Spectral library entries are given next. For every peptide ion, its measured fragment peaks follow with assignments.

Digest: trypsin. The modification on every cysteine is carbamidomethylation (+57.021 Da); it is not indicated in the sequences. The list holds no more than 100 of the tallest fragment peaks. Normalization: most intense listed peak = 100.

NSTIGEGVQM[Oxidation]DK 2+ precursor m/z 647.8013
101.071	8 <imm Q>
101.107	2 <imm K>
110.072	16
120.081	4
129.102	100 <y1-H2O>
130.086	16 <y1-NH3>
133.043	5
136.075	8
138.383	3
147.113	29 <y1>
174.087	2 <a2>
175.119	21
184.108	4
187.144	5
198.123	2
200.138	3
201.122	2
202.083	15 <b2>
209.092	11
215.137	2
217.082	4
218.150	18
221.128	18
226.119	21
227.102	3
228.171	2
233.130	2
244.091	4 <internal-GEG>
244.129	10 <y2-H2O>
244.164	2
249.124	2
284.837	2
285.118	19 <b3-H2O>
303.129	4 <b3>
321.067	3
328.197	4
329.181	8
346.207	4
398.201	3 <b4-H2O>
404.160	3
409.174	3 <y3>
420.204	9
437.208	3
451.685	2
456.282	2
461.233	3
494.287	8
522.812	13
523.187	6
534.259	5
537.229	3 <y4>
550.192	2
575.734	3
583.310	3
596.342	8
609.903	4
610.242	3
613.238	3
614.825	2
616.326	4
624.300	3
629.328	4 <y6-CH4SO>
630.339	2
638.350	2
638.841	11
639.330	9
642.241	4
642.580	4
644.410	2
660.233	4
693.318	9 <y6>
741.757	4
770.297	9
784.330	3
799.281	9
799.770	3
801.395	2
815.386	13 <y8-CH4SO>
816.400	3
822.373	3 <y7>
841.807	8
850.317	24
879.383	31 <y8>
898.371	9
928.461	4
992.471	12 <y9>
1013.398	11
1044.619	12
1093.519	2 <y10>
Assignment confidence: confident, 99%

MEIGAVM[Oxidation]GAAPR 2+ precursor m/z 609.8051
86.097	78 <imm L/I>
87.056	9
88.040	4
101.071	11
102.055	8 <imm E>
104.053	13 <imm M>
110.072	17
115.087	6
120.081	24
129.102	100
130.086	15
136.076	51
141.102	8
143.082	10
143.118	14
147.113	28
157.133	9
159.092	8
169.097	5
169.133	8
171.113	14
171.149	5
173.129	8
175.119	21 <y1>
183.112	7
183.149	4
185.128	8
185.165	9
186.087	6
186.124	5
187.143	8
197.128	7
199.181	10
200.139	13
201.088	8
201.123	9
207.113	6
213.159	4
215.139	13
216.098	4
227.176	5
228.133	12
229.119	6
233.094	11 <a2>
233.131	7
235.107	10
239.094	10
240.134	4
242.150	6
243.134	7
246.156	12
248.160	7
249.160	5
254.150	4
257.125	6
261.090	19 <b2>
263.103	6
272.172	7 <y2>
299.060	8
355.069	34
375.197	5
389.145	6
407.154	4
415.036	4
419.155	12
458.713	4
459.244	6
471.265	5 <y5>
504.241	4
522.906	8
553.285	4
564.277	11
600.760	11
601.276	7 <y6-NH3>
618.302	6 <y6>
656.305	11
657.817	6
690.321	10
715.328	6
717.371	5 <y7>
718.355	4
722.347	4
745.366	5
755.374	6
777.390	9
781.423	8
783.857	13
790.408	5
796.365	4
815.433	4
845.427	14 <y9>
847.445	5
876.422	5
916.419	6
919.451	8
933.436	6
933.924	4
944.497	5
958.506	6 <y10>
978.492	4
Assignment confidence: confident, 99%

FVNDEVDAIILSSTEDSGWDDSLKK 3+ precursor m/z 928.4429
199.181	6 <internal-II-CO>
201.123	4 <internal-LS>
202.082	3 <internal-ND-CO>
215.139	3
219.149	100 <a2>
227.175	4 <internal-II>
230.077	12 <internal-ND>
245.075	4 <internal-DE>
247.144	32 <b2>
275.207	5 <y2>
286.139	5 <internal-VDA>
300.155	9 <internal-DAI>
329.146	3 <internal-VND>
359.120	17 <internal-NDE>
361.188	7 <b3>
399.223	4 <internal-VDAI>
413.239	8 <internal-DAII>
441.159	5
458.189	8 <internal-VNDE>
459.181	3 <b4-NH3>
475.324	9 <y4>
476.213	6 <b4>
506.187	3
512.306	3
526.321	3
528.266	3
530.210	4
560.235	3
573.214	5
588.232	3 <b5-NH3>
590.352	9 <y5>
605.258	5 <b5>
627.226	5
643.290	6
644.250	11
705.384	7 <y6>
712.316	3
729.346	3
734.332	4 <y13++>
739.323	2
740.309	6
756.379	4
757.335	15
777.849	8 <y14++>
779.367	3
807.377	5
834.392	10 <y15++>
852.418	9
870.422	10
878.445	4
879.431	4
890.401	5 <b8>
890.935	11 <y16++>
947.484	8 <y17++>
948.475	14 <y8>
983.000	9 <y18++>
983.498	14 <y18++ isotope>
986.454	3 <b9-NH3>
1003.469	8 <b9>
1031.505	3 <y19-H2O++>
1035.509	19 <y9>
1040.510	24 <y19++>
1072.523	2
1090.043	16 <y20++>
1091.031	6
1097.642	3
1099.527	4 <b10-NH3>
1101.543	3
1116.557	5 <b10>
1145.548	4 <y21-H2O++>
1150.536	14 <y10>
1154.574	7 <y21++>
1155.552	5
1197.553	3
1198.066	6
1212.081	10 <y22++>
1260.074	3
1260.588	7 <y23-NH3++>
1261.570	6 <y11-H2O>
1269.102	26 <y23++>
1278.110	3
1279.577	13 <y11>
1297.752	3
1318.641	2 <y24++>
1319.120	3 <b24++>
1369.618	3
1380.629	14 <y12>
1381.613	8
1382.635	3
1467.658	22 <y13>
1536.686	5 <y14-H2O>
1537.670	3 <y14-NH3>
1554.695	48 <y14>
1649.760	4 <y15-H2O>
1667.776	35 <y15>
1762.822	3
1780.867	27 <y16>
1893.942	5 <y17>
1964.987	2 <y18>
2079.999	3 <y19>
Assignment confidence: confident, 99%

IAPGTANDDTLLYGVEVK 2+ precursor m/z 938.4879
129.102	35 <y1-H2O>
130.065	6
130.086	7 <y1-NH3>
133.043	10
136.076	19 <imm Y>
143.082	6
147.113	13 <y1>
155.081	6
157.133	3 <a2>
159.091	3
169.097	3
169.134	6
171.113	3
175.119	8
185.129	5 <b2>
186.087	6
197.129	5
199.180	5
201.124	5
204.086	5
212.103	3
215.140	6
216.097	3
217.098	3
226.119	8 <internal-APG>
226.155	3
232.140	7
244.165	7
246.181	11 <y2>
256.129	9 <internal-PGT>
272.125	12
280.111	26
299.171	8
308.107	9
309.154	5
317.126	3
325.187	5
327.164	5 <internal-APGT>
357.213	7 <y3-H2O>
375.223	8 <y3>
385.208	8 <internal-GVEV>
437.149	6
441.208	3 <internal-PGTAN>
528.360	9
531.315	16 <y5>
556.234	6 <internal-PGTAND>
613.325	5
661.323	6
671.257	3
694.380	13 <y6>
701.288	10
807.464	9 <y7>
821.385	3
837.419	16 <y16-H2O++>
846.429	100 <y16++>
867.386	3
881.947	6 <y17++>
882.433	6
885.400	5
906.454	3
919.528	3
920.540	5 <y8>
929.017	9
929.503	10
930.483	7
962.357	6
976.477	7
977.493	6
998.479	3
1021.580	6 <y9>
1062.543	10
1077.365	5
1091.528	3
1136.601	7 <y10>
1139.548	5
1149.620	10
1161.547	5
1218.565	5
1219.607	5
1245.635	5
1251.640	8 <y11>
1262.731	4
1267.555	3
1308.677	6
1317.641	3
1365.698	13 <y12>
1377.741	9
1400.601	3
1401.558	25
1403.541	9
1420.762	6
1436.733	10 <y13>
1446.666	3
1447.713	3
1484.747	7 <b15-NH3>
1485.752	8 <b15-NH3 isotope>
1490.783	3
1594.787	6 <y15>
1631.842	3
1691.823	3 <y16>
Assignment confidence: confident, 99%